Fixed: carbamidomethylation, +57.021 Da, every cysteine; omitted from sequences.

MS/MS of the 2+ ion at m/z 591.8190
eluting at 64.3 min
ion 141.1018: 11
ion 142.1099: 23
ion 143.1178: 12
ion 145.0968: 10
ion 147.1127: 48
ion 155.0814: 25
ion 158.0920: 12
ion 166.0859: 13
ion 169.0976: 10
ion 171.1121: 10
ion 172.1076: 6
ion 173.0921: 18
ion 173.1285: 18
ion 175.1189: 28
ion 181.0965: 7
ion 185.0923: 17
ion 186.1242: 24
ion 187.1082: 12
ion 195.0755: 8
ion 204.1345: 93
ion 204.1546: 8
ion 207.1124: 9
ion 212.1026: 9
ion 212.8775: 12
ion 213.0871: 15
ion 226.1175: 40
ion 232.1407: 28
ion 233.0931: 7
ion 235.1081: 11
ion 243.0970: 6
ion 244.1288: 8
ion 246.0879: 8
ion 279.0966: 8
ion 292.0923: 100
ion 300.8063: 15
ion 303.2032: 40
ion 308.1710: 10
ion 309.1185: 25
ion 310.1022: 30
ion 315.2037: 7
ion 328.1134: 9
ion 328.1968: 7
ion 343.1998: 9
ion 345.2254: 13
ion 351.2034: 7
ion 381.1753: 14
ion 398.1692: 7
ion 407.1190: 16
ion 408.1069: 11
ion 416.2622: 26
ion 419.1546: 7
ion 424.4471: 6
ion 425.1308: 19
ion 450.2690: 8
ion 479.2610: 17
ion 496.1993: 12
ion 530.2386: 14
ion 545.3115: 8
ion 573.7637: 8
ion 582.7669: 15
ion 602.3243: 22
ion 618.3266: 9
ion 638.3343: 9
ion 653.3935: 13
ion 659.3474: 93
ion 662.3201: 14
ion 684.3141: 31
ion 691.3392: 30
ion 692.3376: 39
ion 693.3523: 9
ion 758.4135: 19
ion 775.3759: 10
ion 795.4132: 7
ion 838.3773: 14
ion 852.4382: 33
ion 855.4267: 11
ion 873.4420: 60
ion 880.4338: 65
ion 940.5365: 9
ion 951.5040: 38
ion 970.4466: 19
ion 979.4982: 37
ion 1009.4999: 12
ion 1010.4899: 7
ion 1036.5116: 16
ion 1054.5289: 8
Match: (ac)-AEMRPGPVVGK
Probability correct: 0.99
Modifications: acetylation on the N-terminus | Formula: C51H87N15O15S | Theoretical neutral mass: 1181.6227 Da | Cleavages seen: 6 of 10 | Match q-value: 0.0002 | From protein: Alpha-tocopherol transfer protein (Ttpa, P41034) | Location: 2-12
Assigned peaks: {"147.1127": "y1", "186.1242": "y2-H2O", "187.1082": "y2-NH3", "204.1345": "y2", "243.0970": "b2", "303.2032": "y3", "351.2034": "PGPV internal", "450.2690": "PGPVV internal", "530.2386": "b4", "653.3935": "y7", "684.3141": "b6", "852.4382": "a8", "880.4338": "b8", "940.5365": "y9", "951.5040": "a9", "979.4982": "b9", "1036.5116": "b10"}
Likely interfering peptide: ATAVM(ox)PDGQFK, charge 2, m/z 590.79; its peaks: b2 173.0921, b3 244.1288, b4 343.1998, y4 479.2610, y6 691.3392, y7 838.3773

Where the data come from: The specimen is from Rattus norvegicus. Sample details: strain: Sprague-Dawley; material: liver; treatment: disulfiram; dose: 100 mg/kg body weight; medium: standard diet; time: 12 weeks. Protease for the digest: trypsin. Note that the data were acquired on Q Exactive with HCD fragmentation.